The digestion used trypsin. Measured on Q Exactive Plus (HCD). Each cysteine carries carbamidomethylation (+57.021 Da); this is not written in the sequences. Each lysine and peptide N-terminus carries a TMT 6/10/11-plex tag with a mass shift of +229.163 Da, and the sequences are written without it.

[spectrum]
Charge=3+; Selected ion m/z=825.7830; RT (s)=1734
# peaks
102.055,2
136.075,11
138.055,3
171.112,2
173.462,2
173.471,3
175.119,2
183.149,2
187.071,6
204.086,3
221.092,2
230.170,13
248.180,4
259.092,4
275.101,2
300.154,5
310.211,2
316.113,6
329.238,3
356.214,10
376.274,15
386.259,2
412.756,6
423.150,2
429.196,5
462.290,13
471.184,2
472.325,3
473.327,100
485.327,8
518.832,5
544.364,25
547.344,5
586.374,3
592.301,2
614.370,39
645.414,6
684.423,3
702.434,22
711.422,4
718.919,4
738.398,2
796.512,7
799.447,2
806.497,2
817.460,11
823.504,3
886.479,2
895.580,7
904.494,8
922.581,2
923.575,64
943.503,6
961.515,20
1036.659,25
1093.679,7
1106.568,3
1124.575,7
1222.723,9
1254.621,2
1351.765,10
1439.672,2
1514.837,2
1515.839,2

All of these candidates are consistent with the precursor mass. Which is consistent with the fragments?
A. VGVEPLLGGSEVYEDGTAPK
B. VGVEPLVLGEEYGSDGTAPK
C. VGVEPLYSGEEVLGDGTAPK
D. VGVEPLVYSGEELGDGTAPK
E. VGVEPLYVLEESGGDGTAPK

Option B: VGVEPLVLGEEYGSDGTAPK.

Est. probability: 99%
Labelled peaks:
ion	m/z
Imm-E	102.055
Imm-Y	136.075
int. LG	171.112
int. GE	187.071
int. YG	221.092
whole tag	230.170
int. EE	259.092
int. LGE	300.154
int. PLV	310.211
int. GEE	316.113
b1	329.238
y1	376.274
b2	386.259
int. YGSD	423.150
int. LGEE	429.196
y2	473.327
b3	485.327
y3	544.364
a4	586.374
b4	614.370
y4	645.414
y5-H2O	684.423
y5	702.434
b5	711.422
y6-H2O	799.447
b6-H2O	806.497
y6	817.460
y7-H2O	886.479
a7	895.580
y7	904.494
b7	923.575
y8-H2O	943.503
y8	961.515
b8	1036.659
b9	1093.679
y9-H2O	1106.568
y9	1124.575
b10	1222.723
b11	1351.765
y12	1439.672
b12	1514.837
b12 13C	1515.839